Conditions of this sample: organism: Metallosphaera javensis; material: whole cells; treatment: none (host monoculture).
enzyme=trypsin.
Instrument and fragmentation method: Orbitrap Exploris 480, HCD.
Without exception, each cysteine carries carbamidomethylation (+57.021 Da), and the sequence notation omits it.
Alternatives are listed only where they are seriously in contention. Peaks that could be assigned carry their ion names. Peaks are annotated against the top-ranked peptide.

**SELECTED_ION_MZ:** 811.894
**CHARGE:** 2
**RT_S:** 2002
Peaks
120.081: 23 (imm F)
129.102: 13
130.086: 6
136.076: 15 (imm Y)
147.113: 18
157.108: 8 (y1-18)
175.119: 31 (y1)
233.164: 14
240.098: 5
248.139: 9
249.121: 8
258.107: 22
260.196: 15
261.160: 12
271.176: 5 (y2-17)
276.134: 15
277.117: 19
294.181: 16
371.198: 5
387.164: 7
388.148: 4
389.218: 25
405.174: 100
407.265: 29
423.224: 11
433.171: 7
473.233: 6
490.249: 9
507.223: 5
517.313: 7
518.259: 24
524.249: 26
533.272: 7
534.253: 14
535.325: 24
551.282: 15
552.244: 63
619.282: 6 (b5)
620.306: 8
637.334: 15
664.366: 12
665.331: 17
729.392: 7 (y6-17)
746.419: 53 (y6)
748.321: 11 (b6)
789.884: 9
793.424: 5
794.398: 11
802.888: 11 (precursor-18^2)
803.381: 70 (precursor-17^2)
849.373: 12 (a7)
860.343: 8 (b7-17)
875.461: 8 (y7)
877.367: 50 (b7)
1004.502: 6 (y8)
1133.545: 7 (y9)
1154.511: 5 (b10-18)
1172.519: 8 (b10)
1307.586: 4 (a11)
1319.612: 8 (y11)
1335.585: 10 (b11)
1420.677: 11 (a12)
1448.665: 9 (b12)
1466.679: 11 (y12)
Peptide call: RFGEEEEPPTYIR (near certain, 99%)
Monoisotopic mass: 1621.7736 Da | Intensity explained: 38% | Bonds covered: 9 of 12 | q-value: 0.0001